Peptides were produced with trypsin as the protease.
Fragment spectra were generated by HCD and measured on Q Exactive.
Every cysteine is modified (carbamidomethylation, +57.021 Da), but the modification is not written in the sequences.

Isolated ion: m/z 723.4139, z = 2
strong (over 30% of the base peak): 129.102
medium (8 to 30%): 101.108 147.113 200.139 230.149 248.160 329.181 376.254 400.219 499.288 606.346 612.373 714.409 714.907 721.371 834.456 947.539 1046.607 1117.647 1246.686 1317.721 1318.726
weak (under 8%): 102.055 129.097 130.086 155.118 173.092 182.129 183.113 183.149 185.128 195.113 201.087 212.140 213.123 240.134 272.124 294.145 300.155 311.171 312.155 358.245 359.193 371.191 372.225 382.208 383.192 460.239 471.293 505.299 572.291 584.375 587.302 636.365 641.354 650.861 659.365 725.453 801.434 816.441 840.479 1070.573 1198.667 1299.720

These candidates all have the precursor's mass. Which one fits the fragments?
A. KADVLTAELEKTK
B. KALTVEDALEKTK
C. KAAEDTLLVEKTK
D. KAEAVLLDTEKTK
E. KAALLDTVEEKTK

Choice D, KAEAVLLDTEKTK. b and y ions matched: 11 for A, 11 for B, 13 for C, 23 for D and 13 for E.

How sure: very high
Labelled peaks: 101.108 (a1), 102.055 (immonium E), 129.102 (y1-H2O), 130.086 (y1-NH3), 147.113 (y1), 173.092 (AE-CO internal), 182.129 (b2-H2O), 183.113 (b2-NH3), 200.139 (b2), 201.087 (AE internal), 230.149 (y2-H2O), 248.160 (y2), 272.124 (AEA internal), 300.155 (EAV internal), 311.171 (b3-H2O), 312.155 (b3-NH3), 329.181 (b3), 358.245 (y3-H2O), 359.193 (TEK internal), 371.191 (AEAV internal), 372.225 (a4), 376.254 (y3), 382.208 (b4-H2O), 383.192 (b4-NH3), 400.219 (b4), 460.239 (TEKT internal), 471.293 (a5), 499.288 (b5), 505.299 (y4), 584.375 (a6), 606.346 (y5), 612.373 (b6), 641.354 (b12-H2O++), 659.365 (y12++), 714.409 (prec-H2O++), 714.907 (prec-H2O++ isotope), 721.371 (y6), 725.453 (b7), 816.441 (y7-H2O), 834.456 (y7), 840.479 (b8), 947.539 (y8), 1046.607 (y9), 1070.573 (b10), 1117.647 (y10), 1198.667 (b11), 1246.686 (y11), 1299.720 (b12), 1317.721 (y12), 1318.726 (y12 isotope)